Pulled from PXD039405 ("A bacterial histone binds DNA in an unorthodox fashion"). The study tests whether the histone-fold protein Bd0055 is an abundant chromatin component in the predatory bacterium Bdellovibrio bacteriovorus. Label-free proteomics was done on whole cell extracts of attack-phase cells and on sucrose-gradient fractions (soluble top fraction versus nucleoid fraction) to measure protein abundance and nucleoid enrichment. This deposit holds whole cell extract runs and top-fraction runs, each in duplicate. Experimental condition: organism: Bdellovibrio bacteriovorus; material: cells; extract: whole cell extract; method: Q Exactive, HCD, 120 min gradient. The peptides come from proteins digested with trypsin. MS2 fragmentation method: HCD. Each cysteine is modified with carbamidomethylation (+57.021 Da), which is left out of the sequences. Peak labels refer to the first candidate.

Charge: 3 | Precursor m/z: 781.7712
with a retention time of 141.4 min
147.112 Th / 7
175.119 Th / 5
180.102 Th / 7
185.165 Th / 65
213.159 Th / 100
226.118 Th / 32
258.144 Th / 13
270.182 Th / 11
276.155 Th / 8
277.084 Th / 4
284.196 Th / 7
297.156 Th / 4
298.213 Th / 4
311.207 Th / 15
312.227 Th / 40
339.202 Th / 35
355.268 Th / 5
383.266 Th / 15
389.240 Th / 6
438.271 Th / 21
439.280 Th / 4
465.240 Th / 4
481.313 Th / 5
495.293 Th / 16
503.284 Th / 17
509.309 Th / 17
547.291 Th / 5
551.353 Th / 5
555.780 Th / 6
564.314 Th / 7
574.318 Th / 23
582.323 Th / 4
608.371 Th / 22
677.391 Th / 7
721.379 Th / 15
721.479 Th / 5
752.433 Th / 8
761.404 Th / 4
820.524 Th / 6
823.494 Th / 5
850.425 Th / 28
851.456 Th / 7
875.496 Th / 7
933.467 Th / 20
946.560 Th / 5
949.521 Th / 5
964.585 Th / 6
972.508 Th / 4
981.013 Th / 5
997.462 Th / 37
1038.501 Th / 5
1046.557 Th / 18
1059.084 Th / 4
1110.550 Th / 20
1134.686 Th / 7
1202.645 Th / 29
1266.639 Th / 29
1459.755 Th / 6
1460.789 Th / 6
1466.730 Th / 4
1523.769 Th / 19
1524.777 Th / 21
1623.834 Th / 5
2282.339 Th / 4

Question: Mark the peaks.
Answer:
147.112	y1
276.155	y2
389.240	y3
503.284	y4
574.318	y5
721.379	y6
850.425	y7
997.462	y8
1110.550	y9
555.780	y9²⁺
1266.639	y11
1466.730	y13
1523.769	y14
981.013	y19²⁺
213.159	b2
312.227	b3
383.266	b4
608.371	b7
820.524	b9
964.585	b11
1134.686	b13
258.144	y2-H2O
933.467	y8-CH4SO
1202.645	y11-CH4SO
972.508	y19-NH3²⁺
946.560	b11-H2O
185.165	a2
355.268	a4
226.118	int APG
270.182	int VVA
277.084	int M(ox)E
284.196	int ALV
297.156	int APGA
339.202	int PGAL
438.271	int PGALV
495.293	int PGALVG
1524.777	y14 iso1

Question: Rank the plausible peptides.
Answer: IVVAPGALVGSIGVIM(ox)EFANLEK
Certainty: 98%

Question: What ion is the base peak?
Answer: It is b2 at m/z 213.159: the first 2 residues (IV), charge 1+.

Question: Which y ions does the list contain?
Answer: y1, y2, y3, y4, y5, y6, y7, y8, y9, y11, y13, y14 and y19.

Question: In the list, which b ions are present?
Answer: b2, b3, b4, b7, b9, b11 and b13.